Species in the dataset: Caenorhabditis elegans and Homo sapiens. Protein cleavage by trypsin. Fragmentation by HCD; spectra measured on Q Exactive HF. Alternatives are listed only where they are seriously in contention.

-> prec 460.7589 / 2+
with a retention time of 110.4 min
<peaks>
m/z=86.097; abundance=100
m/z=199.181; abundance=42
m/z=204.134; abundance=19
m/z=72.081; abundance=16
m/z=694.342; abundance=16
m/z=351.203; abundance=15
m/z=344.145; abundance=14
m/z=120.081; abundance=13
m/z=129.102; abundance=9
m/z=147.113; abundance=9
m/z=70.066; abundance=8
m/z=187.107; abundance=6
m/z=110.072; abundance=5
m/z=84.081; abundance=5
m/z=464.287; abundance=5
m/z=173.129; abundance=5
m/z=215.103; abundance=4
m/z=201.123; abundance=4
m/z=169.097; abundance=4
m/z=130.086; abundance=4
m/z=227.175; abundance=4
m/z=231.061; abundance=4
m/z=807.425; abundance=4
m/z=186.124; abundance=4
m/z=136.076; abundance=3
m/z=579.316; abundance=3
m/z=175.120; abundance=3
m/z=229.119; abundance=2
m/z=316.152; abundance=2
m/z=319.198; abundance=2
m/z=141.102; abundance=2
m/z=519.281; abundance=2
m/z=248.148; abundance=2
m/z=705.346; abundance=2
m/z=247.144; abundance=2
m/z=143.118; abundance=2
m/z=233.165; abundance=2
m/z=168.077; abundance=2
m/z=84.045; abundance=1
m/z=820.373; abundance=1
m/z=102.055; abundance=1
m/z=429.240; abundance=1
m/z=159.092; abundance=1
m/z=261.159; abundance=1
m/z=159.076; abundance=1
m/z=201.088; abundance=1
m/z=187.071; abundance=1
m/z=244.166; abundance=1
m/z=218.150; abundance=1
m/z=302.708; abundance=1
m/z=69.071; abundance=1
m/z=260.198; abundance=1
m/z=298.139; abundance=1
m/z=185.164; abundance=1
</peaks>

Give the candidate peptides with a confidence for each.
LIDDLFGK [0.99]

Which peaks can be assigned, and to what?
- 147.113: y1
- 204.134: y2
- 351.203: y3
- 464.287: y4
- 579.316: y5
- 694.342: y6
- 807.425: y7
- 227.175: b2
- 129.102: y1-18
- 130.086: y1-17
- 186.124: y2-18
- 187.107: y2-17
- 199.181: a2
- 201.123: int(ID-28)
- 229.119: int(ID)
- 231.061: int(DD)
- 233.165: int(LF-28)
- 261.159: int(LF)
- 344.145: int(IDD)
- 84.081: imm. K-17
- 86.097: imm. L/I
- 120.081: imm. F

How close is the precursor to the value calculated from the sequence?
The calculated value is m/z 460.7580, and the resulting error is +1.9 ppm.